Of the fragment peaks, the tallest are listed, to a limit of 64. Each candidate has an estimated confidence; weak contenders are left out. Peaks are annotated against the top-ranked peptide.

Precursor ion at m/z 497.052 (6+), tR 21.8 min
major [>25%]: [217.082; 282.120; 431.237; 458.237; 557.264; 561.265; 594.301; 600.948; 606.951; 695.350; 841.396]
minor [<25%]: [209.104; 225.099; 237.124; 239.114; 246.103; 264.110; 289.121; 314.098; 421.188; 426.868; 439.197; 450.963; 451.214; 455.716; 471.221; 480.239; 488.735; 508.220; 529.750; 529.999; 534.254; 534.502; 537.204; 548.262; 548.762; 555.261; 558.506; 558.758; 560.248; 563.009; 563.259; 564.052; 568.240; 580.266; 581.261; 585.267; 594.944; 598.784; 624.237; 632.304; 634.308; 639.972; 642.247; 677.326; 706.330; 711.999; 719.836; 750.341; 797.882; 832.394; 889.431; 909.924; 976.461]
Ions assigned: 431.237 [y4], 594.301 [y5], 695.350 [y6], 606.951 [y17+++], 217.082 [int. SE], 557.264 [y10++], 841.396 [y16++], 561.265 [y16+++], 282.120 [int. SGH], 225.099 [int. HS], 264.110 [int. SGH-H2O], 451.214 [y12+++], 976.461 [y9], 548.762 [y10-H2O++ iso1], 488.735 [y9++], 797.882 [y15++], 548.262 [y10-H2O++], 598.784 [y11-H2O++], 719.836 [y13++], 537.204 [b6-H2O], 711.999 [y20+++], 889.431 [y8], 750.341 [y21+++], 642.247 [b7], 909.924 [y17++], 624.237 [b7-H2O], 639.972 [y18+++], 239.114 [int. HT]
Candidate: GSGHSESSDSEVHSGVSHTHSGHTYGQAR (prob. 98%)
Modified residues: none; Theoretical neutral mass: 2976.2731 Da; Protein: Filaggrin-2 (FLG2, Q5D862); Observed mass: 2976.268 Da; Stretches of unproven order: G1-S7, S10-E11, G15-V16, H18-T19, G22-H23, G26-R29

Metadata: Sample source (organism): Homo sapiens. Conditions of this sample: material: reconstructed human epidermis. The proteins had been digested by trypsin. Mass spectrometer: Q Exactive HF.